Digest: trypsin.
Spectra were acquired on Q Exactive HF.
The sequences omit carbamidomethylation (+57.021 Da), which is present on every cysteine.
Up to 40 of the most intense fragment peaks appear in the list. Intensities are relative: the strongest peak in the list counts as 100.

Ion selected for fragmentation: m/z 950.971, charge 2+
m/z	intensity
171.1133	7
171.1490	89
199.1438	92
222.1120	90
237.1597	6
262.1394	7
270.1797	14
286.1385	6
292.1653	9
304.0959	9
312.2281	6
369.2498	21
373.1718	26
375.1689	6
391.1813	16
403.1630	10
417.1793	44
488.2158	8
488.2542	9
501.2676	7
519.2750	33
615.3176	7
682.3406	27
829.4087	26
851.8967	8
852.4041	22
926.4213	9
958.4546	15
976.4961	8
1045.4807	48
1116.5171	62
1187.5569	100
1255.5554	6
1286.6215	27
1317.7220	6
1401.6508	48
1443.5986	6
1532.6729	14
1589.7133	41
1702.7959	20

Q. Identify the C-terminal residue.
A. Lysine [K].

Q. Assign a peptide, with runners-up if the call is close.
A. {"VVIGMDVAASEFYKEDK": "almost certain"}

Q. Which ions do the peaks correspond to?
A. internal IG (171.1133) | a_2 (171.1490) | b_2 (199.1438) | y_2 (262.1394) | internal VIG (270.1797) | internal DVA (286.1385) | internal YK (292.1653) | internal GMD (304.0959) | b_3 (312.2281) | b_4 (369.2498) | y_3-H2O (373.1718) | y_3 (391.1813) | internal GMDV (403.1630) | internal IGMD (417.1793) | y_4-H2O (501.2676) | y_4 (519.2750) | b_6 (615.3176) | y_5 (682.3406) | y_6 (829.4087) | y_15^2 (851.8967) | y_7 (958.4546) | y_8 (1045.4807) | y_9 (1116.5171) | y_10 (1187.5569) | y_11 (1286.6215) | y_12 (1401.6508) | y_14 (1589.7133) | y_15 (1702.7959)

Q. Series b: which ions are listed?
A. b2, b3, b4 and b6.